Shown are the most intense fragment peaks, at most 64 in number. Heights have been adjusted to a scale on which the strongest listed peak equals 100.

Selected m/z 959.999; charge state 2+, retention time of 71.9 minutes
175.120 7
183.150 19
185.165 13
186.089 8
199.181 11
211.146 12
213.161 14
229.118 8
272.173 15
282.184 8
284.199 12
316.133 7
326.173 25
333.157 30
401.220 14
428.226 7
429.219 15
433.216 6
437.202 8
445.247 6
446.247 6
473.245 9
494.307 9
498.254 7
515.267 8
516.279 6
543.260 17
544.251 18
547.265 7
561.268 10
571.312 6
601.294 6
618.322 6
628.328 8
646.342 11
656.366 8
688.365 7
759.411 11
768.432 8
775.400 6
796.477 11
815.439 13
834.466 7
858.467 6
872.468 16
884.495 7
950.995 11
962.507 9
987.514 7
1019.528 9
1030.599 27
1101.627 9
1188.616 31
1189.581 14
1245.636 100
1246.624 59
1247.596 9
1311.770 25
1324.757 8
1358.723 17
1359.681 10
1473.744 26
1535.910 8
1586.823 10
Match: QGFIDLPE(+57.02)FPFGLEPR - 40%; else QGFIDLPEFPFGLE(+57.02)PR - 20%; else other - 40%
Peak labels (best match):
y1: 175.12
b2: 186.09
y2: 272.17
b3-NH3: 316.13
int. DLP: 326.17
b3: 333.16
y3: 401.22
b4-H2O: 428.23
b4-NH3: 429.22
b4: 446.25
y8-NH3++: 473.25
b5-H2O: 543.26
b5: 561.27
y5: 571.31
y7: 815.44
prec-H2O++: 951.00
y8: 962.51
y10: 1245.64
y11: 1358.72
y12: 1473.74
y13: 1586.82

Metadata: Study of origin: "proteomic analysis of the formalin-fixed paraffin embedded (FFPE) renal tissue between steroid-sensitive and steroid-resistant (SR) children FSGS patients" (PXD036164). The biological material was derived from Homo sapiens. Digestion: trypsin. MS instrument: Q Exactive HF | fragmentation: HCD.